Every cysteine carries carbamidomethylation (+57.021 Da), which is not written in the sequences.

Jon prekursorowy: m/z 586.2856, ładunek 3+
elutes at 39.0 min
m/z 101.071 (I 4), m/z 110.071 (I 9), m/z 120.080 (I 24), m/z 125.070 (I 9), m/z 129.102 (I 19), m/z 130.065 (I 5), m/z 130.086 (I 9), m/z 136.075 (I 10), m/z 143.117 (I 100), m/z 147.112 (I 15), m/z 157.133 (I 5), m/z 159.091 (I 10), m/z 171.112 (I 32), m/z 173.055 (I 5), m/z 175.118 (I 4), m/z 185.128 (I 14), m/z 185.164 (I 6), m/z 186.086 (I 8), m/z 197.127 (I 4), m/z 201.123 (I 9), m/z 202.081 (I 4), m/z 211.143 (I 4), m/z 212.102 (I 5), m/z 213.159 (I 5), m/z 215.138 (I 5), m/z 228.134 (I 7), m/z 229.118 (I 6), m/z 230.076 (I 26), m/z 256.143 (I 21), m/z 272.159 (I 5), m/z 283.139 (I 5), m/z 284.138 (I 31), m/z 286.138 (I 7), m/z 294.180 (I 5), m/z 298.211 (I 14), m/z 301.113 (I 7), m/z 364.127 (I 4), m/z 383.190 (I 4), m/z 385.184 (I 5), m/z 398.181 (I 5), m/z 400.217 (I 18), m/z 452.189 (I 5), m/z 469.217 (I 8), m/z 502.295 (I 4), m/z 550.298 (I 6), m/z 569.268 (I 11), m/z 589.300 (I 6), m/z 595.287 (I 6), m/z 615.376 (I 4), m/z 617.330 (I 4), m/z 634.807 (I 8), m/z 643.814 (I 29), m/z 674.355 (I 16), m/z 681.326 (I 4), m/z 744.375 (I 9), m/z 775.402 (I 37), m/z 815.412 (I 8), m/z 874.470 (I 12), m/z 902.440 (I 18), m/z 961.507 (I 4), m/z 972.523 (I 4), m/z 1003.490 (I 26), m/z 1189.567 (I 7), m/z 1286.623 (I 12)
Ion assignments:
143.117: a2
171.112: b2
284.138: internal-PW
643.814: y12++
1003.490: y10
230.076: internal-DGG
120.080: Imm-F
256.143: internal-PW-CO
129.102: y1-H2O
902.440: y9
147.112: y1
1286.623: y12
159.091: Imm-W
744.375: y7
110.071: Imm-H
201.123: internal-LD-CO
130.086: y1-NH3
815.412: y8
186.086: internal-AN
634.807: y12-H2O++
286.138: b3
301.113: internal-DGGA
1189.567: y11
229.118: internal-LD
550.298: y5
595.287: y11++
173.055: internal-DG
385.184: internal-PWT
294.180: y2
283.139: internal-GGAP
Matches:
  GLDGGAPWTSAGHANAFK (99%)
Chemical formula: C78H113N23O24
Precursor error: +1.2 ppm
Explained intensity: 65%
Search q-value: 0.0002
Measured neutral mass: 1755.835 Da
Specificity: one end was not made by the enzyme

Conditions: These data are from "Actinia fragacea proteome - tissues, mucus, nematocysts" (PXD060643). organism=Actinia fragacea. Sample conditions: extract: SDT buffer protein extract, trypsin digest. Digest: trypsin. The mass spectrometer used for acquisition was Q Exactive HF.